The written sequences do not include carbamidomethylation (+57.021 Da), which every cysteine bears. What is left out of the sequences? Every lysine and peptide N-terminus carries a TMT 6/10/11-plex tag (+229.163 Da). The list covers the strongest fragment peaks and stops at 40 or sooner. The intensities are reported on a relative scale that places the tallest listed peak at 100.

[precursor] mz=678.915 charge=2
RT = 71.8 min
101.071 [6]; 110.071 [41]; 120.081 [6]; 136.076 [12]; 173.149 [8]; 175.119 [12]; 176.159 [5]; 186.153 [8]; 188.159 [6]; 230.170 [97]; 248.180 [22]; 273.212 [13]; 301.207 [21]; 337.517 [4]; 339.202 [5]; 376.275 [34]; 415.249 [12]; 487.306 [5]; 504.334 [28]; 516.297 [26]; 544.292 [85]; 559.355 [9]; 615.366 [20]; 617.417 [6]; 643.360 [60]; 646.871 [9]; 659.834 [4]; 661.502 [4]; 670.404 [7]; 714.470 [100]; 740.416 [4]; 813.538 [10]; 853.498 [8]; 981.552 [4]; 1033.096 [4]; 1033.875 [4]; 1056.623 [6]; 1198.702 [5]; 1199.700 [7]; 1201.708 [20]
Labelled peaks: 376.275 -> y(1) | 504.334 -> y(2) | 617.417 -> y(3) | 714.470 -> y(4) | 813.538 -> y(5) | 1056.623 -> y(7) | 301.207 -> b(1) | 415.249 -> b(2) | 544.292 -> b(3) | 643.360 -> b(4) | 740.416 -> b(5) | 853.498 -> b(6) | 981.552 -> b(7) | 487.306 -> y(2)-17 | 273.212 -> a(1) | 516.297 -> a(3) | 615.366 -> a(4) | 670.404 -> p-17^2+ | 339.202 -> PIQ internal | 101.071 -> imm Q | 230.170 -> cleaved tag
Candidate: ANEVPIQK - 0.99
Mods: only the fixed ones
Elemental formula: C55[13C]8H107N13[15N]2O17
Calculated monoisotopic mass: 1355.8178 Da
Share of listed intensity explained: 75%
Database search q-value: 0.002
Precursor neutral mass: 1355.815 Da
Termini: one end was not made by the enzyme

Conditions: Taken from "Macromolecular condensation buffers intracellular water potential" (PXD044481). The sample under study is from Mus musculus. Sample details: material: primary lung fibroblasts; tmt channels: control, hypoosmotic, hyperosmotic, low temperature, high temperature (duplicates) mixed in one run. Protein cleavage by trypsin. For these measurements the instrument was Q Exactive and fragmentation was done by HCD.